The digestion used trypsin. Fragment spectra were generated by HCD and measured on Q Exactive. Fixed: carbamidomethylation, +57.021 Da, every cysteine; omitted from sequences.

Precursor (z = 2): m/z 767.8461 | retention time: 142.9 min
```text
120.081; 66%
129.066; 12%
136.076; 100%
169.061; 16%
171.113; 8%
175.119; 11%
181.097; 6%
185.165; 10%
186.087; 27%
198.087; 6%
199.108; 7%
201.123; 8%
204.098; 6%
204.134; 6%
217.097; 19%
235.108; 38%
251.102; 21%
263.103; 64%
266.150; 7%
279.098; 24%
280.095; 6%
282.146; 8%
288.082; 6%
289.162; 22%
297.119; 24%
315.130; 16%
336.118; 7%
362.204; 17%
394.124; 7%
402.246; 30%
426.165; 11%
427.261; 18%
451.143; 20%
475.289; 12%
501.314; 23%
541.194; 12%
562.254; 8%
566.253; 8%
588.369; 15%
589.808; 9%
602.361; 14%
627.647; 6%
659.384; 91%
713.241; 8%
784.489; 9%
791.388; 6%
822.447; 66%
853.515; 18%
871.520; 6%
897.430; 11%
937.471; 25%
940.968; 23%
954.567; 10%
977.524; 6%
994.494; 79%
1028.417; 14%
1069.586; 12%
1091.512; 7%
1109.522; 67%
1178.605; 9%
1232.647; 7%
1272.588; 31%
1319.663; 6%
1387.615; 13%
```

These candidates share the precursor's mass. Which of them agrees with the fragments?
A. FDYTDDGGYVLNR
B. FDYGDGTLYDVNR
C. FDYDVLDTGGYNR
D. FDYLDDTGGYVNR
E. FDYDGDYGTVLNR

Choice E, FDYDGDYGTVLNR. Count the b and y ions that match: 9 for A, 8 for B, 9 for C, 7 for D and 16 for E.

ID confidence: high
Fragment ions: 120.08 imm. F, 136.08 imm. Y, 175.12 y1, 201.12 internal-TV, 235.11 a2, 251.10 internal-DY-CO, 263.10 b2, 279.10 internal-DY, 288.08 internal-DGD, 289.16 y2, 336.12 internal-YDG, 394.12 internal-DYD, 402.25 y3, 426.17 b3, 451.14 internal-DYDG, 501.31 y4, 541.19 b4, 602.36 y5, 659.38 y6, 713.24 b6, 822.45 y7, 937.47 y8, 994.49 y9, 1091.51 y10-H2O, 1109.52 y10, 1272.59 y11, 1387.62 y12